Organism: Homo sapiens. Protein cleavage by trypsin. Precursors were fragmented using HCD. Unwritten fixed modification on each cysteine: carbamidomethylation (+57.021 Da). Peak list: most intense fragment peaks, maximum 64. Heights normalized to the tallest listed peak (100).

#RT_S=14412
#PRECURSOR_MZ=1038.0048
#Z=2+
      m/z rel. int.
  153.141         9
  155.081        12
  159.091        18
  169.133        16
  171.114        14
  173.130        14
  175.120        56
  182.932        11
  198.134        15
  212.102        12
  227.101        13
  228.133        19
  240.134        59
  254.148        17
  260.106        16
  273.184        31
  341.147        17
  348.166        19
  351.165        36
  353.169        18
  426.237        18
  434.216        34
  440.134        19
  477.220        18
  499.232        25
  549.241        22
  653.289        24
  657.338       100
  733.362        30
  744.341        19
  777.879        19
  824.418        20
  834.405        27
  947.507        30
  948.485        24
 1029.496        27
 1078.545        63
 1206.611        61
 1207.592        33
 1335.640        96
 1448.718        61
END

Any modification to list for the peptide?
Yes, the peptide carries cyclisation to pyroglutamate on the N-terminus.

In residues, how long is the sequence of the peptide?
Number of residues: 17.

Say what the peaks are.
175.120 y1
434.216 y3
549.241 y4
733.362 y6
834.405 y7
947.507 y8
1078.545 y9
1206.611 y10
1335.640 y11
1448.718 y12
240.134 b2
499.232 b4
353.169 b3-18
1029.496 precursor-17^2
260.106 int. MQ

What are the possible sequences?
1. (pyro)-QKMQQLEQMLTALDQMR	0.99

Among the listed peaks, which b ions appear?
b2 and b4.

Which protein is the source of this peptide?
Signal transducer and activator of transcription 3 (STAT3, P40763), residues 198 to 214.

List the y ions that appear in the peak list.
y1, y3, y4, y6, y7, y8, y9, y10, y11 and y12.